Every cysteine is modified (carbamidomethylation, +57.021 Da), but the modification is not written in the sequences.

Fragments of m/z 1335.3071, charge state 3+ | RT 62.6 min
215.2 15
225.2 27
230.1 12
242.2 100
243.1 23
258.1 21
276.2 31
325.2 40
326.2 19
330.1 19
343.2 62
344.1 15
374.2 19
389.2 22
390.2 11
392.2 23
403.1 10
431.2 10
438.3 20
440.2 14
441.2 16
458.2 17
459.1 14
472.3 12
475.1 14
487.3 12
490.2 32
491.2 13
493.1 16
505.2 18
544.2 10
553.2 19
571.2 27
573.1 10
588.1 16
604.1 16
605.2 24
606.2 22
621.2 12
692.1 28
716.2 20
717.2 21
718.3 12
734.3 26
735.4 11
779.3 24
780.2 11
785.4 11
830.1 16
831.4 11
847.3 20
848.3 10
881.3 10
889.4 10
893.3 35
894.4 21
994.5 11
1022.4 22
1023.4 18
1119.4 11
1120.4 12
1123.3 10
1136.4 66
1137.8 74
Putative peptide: IQTLDYLFQNCKPEFLGGTVDEWLNENSSDTIEK
Certainty: secure, 99%
Chemical formula: C177H267N43O61S; Theoretical neutral mass: 4002.8833 Da; Precursor error: +4.0 ppm; Intensity explained: 54%; Backbone bonds with an ion: 15 of 33; Protein: Putative carbonic anhydrase-like protein YbcF (ybcF, O34823); Taxon: Bacillus subtilis; Order taken from the database: I1-Q2, L4-D5, Q9-L24, E33-K34
Peak assignments:
215.2 15 n/a
225.2 27 n/a
230.1 12 n/a
242.2 100 b2+
243.1 23 n/a
258.1 21 y2-H2O+
276.2 31 y2+
325.2 40 b3-H2O+
326.2 19 n/a
330.1 19 n/a
343.2 62 b3+
344.1 15 n/a
374.2 19 n/a
389.2 22 y3+
390.2 11 n/a
392.2 23 n/a
403.1 10 n/a
431.2 10 n/a
438.3 20 n/a
440.2 14 n/a
441.2 16 n/a
458.2 17 n/a
459.1 14 n/a
472.3 12 y4-H2O+
475.1 14 n/a
487.3 12 n/a
490.2 32 y4+
491.2 13 y4+ isotope
493.1 16 n/a
505.2 18 n/a
544.2 10 n/a
553.2 19 b5-H2O+
571.2 27 b5+
573.1 10 n/a
588.1 16 n/a
604.1 16 n/a
605.2 24 y5+
606.2 22 n/a
621.2 12 n/a
692.1 28 y6+
716.2 20 b6-H2O+
717.2 21 n/a
718.3 12 n/a
734.3 26 b6+
735.4 11 b6+ isotope
779.3 24 y7+
780.2 11 y7+ isotope
785.4 11 n/a
830.1 16 n/a
831.4 11 n/a
847.3 20 b7+
848.3 10 b7+ isotope
881.3 10 n/a
889.4 10 n/a
893.3 35 y8+
894.4 21 y8+ isotope
994.5 11 b8+
1022.4 22 y9+
1023.4 18 y9+ isotope
1119.4 11 n/a
1120.4 12 n/a
1123.3 10 n/a
1136.4 66 y10+
1137.8 74 n/a

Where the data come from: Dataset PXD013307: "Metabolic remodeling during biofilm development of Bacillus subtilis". In terms of species, the sample is from Bacillus subtilis subsp. subtilis NCIB 3610 = ATCC 6051 = DSM 10. The enzyme used for digestion was trypsin. Fragmentation method: HCD. MS2 resolution: low (0.5 m/z tolerance).